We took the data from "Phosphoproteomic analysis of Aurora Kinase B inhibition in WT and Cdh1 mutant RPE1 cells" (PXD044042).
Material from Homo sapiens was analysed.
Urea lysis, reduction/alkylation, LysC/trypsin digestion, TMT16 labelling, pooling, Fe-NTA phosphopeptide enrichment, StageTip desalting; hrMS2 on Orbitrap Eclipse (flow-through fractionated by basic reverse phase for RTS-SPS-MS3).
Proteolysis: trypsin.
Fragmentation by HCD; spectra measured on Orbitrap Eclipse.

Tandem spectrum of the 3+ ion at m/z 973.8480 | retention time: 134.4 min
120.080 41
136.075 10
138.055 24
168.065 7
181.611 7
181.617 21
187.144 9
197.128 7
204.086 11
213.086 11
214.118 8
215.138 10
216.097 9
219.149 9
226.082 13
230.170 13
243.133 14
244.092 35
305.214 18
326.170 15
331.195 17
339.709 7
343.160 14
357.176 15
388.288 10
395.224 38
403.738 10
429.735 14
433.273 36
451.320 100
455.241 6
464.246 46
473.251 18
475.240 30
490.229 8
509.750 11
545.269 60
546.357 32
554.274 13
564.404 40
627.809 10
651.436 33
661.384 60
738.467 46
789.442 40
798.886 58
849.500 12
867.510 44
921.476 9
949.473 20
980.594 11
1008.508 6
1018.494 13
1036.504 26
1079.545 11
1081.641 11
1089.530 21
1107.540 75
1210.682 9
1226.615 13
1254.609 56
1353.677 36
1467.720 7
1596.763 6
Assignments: 120.08 immonium F, 187.14 internal TI-CO, 197.13 internal TI-H2O, 214.12 internal VN, 215.14 internal TI, 216.10 internal DQ-CO, 243.13 internal EI, 244.09 internal DQ, 305.21 whole tag, 343.16 internal VNE, 357.18 internal LDQ, 433.27 b1, 451.32 y1, 490.23 internal FVNE, 546.36 b2, 564.40 y2, 651.44 y3, 661.38 b3, 738.47 y4, 789.44 b4, 849.50 y5-H2O, 867.51 y5, 921.48 a5, 949.47 b5, 980.59 y6, 1008.51 a6, 1018.49 b6-H2O, 1036.50 b6, 1079.55 a7, 1081.64 y7, 1089.53 b7-H2O, 1107.54 b7, 1210.68 y8, 1226.62 a8, 1254.61 b8, 1353.68 b9, 1467.72 b10, 1596.76 b11
Best match: [+304.2071]-QLDQC[+57.0215]SAFVNEIETIESSLK[+304.2071]
Confidence in the match: 99%
Chemical formula: C114[13C]14H209N27[15N]4O43S | Theoretical neutral mass: 2918.5192 Da | Matched intensity: 66% | Backbone bonds with an ion: 19 of 19 | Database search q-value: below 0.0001 | From protein: Utrophin (UTRN, P46939) | Species: Homo sapiens